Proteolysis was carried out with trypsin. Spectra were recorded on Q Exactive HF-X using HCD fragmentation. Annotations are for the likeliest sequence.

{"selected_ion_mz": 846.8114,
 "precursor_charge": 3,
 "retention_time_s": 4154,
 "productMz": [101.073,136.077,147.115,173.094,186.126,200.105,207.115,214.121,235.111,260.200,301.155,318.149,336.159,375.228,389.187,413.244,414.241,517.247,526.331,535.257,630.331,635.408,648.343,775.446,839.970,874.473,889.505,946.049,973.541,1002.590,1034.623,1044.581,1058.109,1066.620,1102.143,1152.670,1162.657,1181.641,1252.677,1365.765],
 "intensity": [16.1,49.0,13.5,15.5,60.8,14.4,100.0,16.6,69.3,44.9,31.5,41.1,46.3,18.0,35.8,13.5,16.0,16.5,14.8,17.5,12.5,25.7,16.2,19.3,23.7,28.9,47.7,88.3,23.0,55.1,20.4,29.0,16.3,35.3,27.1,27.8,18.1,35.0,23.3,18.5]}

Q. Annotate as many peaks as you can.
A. y1 +K (147.115); y2 +L (260.200); y3 +D (375.228); y8 (874.473); y9 +V (973.541); y10 +A (1044.581); y11 +H (1181.641); y12 +A (1252.677); y13 +L (1365.765); y15++ +AI (775.446); y16++ +E (839.970); y17++ +V (889.505); y18++ +I (946.049); y19++ +I (1002.590); y20++ +Q (1066.620); y21++ +A (1102.143); y22++ +T (1152.670); b2 +AY (235.111); b3 +T (336.159); b5 +AQ (535.257); b6 +I (648.343); y20-NH3++ (1058.109); b3-H2O (318.149); b4-H2O (389.187); b5-H2O (517.247); b6-H2O (630.331); a2 (207.115); TA internal (173.094); AQ internal (200.105); TAQ internal (301.155); IVEA internal (413.244); TAQI internal (414.241); immonium Q (101.073); immonium Y (136.077)

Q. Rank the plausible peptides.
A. AYTAQIIVEAILAHAVGNSQIDLK
Estimated confidence: 0.99